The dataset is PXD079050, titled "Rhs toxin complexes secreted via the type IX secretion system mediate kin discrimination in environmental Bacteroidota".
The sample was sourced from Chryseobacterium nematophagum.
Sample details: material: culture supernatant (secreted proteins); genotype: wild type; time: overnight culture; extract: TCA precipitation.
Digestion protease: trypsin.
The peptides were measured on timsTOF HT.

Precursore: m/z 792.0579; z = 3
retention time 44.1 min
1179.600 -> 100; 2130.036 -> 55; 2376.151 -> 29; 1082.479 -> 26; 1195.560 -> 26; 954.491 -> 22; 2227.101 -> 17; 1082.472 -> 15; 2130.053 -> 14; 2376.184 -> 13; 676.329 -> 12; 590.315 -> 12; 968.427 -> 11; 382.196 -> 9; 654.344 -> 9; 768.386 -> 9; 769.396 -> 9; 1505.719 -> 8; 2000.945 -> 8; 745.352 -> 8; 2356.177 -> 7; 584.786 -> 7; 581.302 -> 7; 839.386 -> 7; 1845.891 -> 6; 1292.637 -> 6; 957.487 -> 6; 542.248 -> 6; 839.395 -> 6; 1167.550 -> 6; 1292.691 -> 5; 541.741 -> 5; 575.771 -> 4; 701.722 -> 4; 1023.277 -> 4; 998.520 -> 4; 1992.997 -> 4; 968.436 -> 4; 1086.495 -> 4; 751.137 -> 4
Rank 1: MIHFFYENLPQSVNTDYKK
ID confidence: 0.99
Other possibilities: none close
PTMs: none; Molecular formula: C110H160N26O31S; Precursor mass error: +2.3 ppm; Explained intensity: 67%; Bond coverage: 12 of 18; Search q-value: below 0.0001; Protein match: Endoribonuclease YbeY (ybeY, A0A3M7TCN4); Location: 1-19; Taxon: Chryseobacterium nematophagum; Neutral mass: 2373.152 Da
Fragment matches: 654.344 (y5+) | 768.386 (y6+ +N) | 954.491 (y8+ +SV) | 1179.600 (y10+ +PQ) | 590.315 (y10++) | 1292.691 (y11+ +L) | 1845.891 (y15+) | 1992.997 (y16+ +F) | 2130.036 (y17+ +H) | 382.196 (b3+ +MIH) | 676.329 (b5+ +FF) | 839.395 (b6+ +Y) | 968.436 (b7+ +E) | 1082.479 (b8+ +N) | 541.741 (b8++) | 1195.560 (b9+ +L) | 1292.637 (b10+ +P) | 581.302 (y10-H2O++) | 745.352 (b12-H2O++) | 542.248 (b8++ 13C) | 769.396 (y6+ 13C)